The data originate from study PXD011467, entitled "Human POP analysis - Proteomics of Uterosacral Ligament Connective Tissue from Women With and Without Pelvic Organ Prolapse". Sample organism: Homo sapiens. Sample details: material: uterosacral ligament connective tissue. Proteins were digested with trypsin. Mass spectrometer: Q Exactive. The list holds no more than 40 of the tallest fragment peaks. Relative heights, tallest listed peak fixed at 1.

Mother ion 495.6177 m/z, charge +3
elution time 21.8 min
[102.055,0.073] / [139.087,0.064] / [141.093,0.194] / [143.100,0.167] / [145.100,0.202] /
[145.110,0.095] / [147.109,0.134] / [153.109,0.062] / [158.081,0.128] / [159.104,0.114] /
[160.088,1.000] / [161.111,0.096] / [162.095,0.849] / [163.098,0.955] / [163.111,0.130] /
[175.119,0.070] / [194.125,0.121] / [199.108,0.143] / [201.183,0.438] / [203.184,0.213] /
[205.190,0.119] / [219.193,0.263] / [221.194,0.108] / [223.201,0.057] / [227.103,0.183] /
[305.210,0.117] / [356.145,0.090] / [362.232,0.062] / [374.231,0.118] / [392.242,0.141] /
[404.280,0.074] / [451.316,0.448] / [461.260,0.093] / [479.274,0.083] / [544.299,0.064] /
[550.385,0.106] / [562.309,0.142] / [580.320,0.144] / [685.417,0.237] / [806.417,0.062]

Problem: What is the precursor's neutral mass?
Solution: 1483.831 Da, found by subtracting 1.00728 from the m/z and multiplying the difference by 3.

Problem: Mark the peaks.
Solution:
E immonium 102.06
intact tag 305.21
b1 392.24
y1 451.32
b2-H2O 461.26
b2 479.27
y2 550.39
b3-H2O 562.31
b3 580.32
b5 806.42

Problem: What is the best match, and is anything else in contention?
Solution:
#1 (+304.21)-SSTPEEVK(+304.21) (confidence 99%)

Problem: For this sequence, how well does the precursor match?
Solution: Using the theoretical m/z of 495.6187, one obtains an error of -2.1 ppm.